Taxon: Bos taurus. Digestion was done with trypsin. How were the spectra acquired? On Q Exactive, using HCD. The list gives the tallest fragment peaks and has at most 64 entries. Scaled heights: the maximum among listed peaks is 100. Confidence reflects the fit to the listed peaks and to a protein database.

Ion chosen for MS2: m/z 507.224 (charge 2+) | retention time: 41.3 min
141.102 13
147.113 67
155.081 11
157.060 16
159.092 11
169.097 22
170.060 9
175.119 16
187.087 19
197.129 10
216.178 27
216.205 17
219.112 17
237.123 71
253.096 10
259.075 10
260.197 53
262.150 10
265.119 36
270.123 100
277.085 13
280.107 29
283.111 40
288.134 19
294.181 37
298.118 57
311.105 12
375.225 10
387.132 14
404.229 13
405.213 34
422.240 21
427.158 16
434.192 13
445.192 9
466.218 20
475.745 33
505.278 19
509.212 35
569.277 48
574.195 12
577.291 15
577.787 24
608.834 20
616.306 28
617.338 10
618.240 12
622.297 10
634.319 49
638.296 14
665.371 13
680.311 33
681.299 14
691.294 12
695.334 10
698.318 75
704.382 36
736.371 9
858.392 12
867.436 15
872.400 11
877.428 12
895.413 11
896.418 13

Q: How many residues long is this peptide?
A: 7 residues.

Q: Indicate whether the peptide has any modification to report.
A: Yes. Mods: oxidation on M4.

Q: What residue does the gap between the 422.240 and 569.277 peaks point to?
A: The observed gap, 147.037, agrees with the residue mass of methionine (M) with oxidation, 147.035.

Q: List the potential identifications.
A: EWEM(ox)QFK - confident, 99%

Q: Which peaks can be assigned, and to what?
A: 147.11 = y1, 294.18 = y2, 422.24 = y3, 569.28 = y4, 698.32 = y5, 404.23 = y3-H2O, 405.21 = y3-NH3, 505.28 = y4-CH4SO, 634.32 = y5-CH4SO, 680.31 = y5-H2O, 434.19 = y6-NH3^2, 298.12 = b2-H2O, 427.16 = b3-H2O, 574.20 = b4-H2O, 288.13 = a2, 159.09 = immonium W

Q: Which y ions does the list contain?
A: y1, y2, y3, y4 and y5.

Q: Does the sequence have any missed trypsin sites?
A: Missed sites: 0.

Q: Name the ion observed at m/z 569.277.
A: The peak at m/z 569.277 is y4: the last 4 residues (MQFK), charge 1+.

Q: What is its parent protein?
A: Membrane-associated progesterone receptor component 1 (PGRMC2, F6QJJ8), residues 209 to 215.